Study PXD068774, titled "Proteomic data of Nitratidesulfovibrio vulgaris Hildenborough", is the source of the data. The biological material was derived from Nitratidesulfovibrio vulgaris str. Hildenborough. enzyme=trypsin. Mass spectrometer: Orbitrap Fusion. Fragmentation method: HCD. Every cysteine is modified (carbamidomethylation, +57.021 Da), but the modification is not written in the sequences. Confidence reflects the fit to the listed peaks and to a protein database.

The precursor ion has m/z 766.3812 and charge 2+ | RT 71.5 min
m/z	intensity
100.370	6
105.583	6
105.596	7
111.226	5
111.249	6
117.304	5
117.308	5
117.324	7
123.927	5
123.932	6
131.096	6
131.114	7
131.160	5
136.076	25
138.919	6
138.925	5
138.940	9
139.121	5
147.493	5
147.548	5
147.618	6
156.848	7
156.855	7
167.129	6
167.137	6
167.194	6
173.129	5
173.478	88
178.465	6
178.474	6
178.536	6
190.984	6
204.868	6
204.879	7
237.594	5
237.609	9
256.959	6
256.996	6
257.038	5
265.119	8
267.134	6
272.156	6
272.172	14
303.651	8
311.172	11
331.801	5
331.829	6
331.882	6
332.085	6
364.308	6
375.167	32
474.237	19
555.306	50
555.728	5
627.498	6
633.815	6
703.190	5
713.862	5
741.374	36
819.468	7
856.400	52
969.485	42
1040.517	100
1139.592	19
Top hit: GAYTVAIDGEPWPR, 0.99
Monoisotopic mass: 1530.7467 Da | Mass error: +0.8 ppm | Cleavages seen: 7 of 13 | From protein: Uncharacterized protein (DVU_0266, Q72FE8) | Species: Nitratidesulfovibrio vulgaris | Neutral mass: 1530.748 Da
Fragment matches:
100.370	6	?
105.583	6	?
105.596	7	?
111.226	5	?
111.249	6	?
117.304	5	?
117.308	5	?
117.324	7	?
123.927	5	?
123.932	6	?
131.096	6	?
131.114	7	?
131.160	5	?
136.076	25	immonium Y
138.919	6	?
138.925	5	?
138.940	9	?
139.121	5	?
147.493	5	?
147.548	5	?
147.618	6	?
156.848	7	?
156.855	7	?
167.129	6	?
167.137	6	?
167.194	6	?
173.129	5	?
173.478	88	?
178.465	6	?
178.474	6	?
178.536	6	?
190.984	6	?
204.868	6	?
204.879	7	?
237.594	5	?
237.609	9	?
256.959	6	?
256.996	6	?
257.038	5	?
265.119	8	int YT
267.134	6	?
272.156	6	?
272.172	14	y2
303.651	8	?
311.172	11	?
331.801	5	?
331.829	6	?
331.882	6	?
332.085	6	?
364.308	6	?
375.167	32	b4-H2O
474.237	19	b5-H2O
555.306	50	y4
555.728	5	?
627.498	6	?
633.815	6	?
703.190	5	?
713.862	5	?
741.374	36	y6
819.468	7	?
856.400	52	y7
969.485	42	y8
1040.517	100	y9
1139.592	19	y10